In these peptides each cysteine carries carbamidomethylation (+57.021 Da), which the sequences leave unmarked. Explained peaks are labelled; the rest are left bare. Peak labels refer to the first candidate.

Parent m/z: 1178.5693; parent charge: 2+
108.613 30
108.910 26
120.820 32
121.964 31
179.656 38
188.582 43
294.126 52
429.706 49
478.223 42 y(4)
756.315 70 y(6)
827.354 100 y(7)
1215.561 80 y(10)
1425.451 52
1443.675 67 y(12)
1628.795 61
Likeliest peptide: VADQISDALLDQFLAYDDTSR (strong, 90%)
Modified residues: none | Elemental formula: C102H158N26O38 | Calculated mass: 2355.1230 Da | Explained intensity: 46% | Bonds covered: 5 of 20 | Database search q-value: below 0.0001 | Organism: Prevotella intermedia | Precursor neutral mass: 2355.124 Da | Order taken from the database: V1-L9, L10-D11, Q12-L14, Y16-D17, D18-R21

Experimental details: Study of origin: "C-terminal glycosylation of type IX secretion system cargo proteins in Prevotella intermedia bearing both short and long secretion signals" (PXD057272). The sample was prepared from Prevotella intermedia ATCC 25611 = DSM 20706. Recorded for this sample: strain: ATCC 25611; medium: brain-heart infusion and tryptic soy broth with hemin, vitamin K and cysteine; time: 24 h growth. enzyme=trypsin. What were the spectra measured on? Orbitrap Fusion Lumos.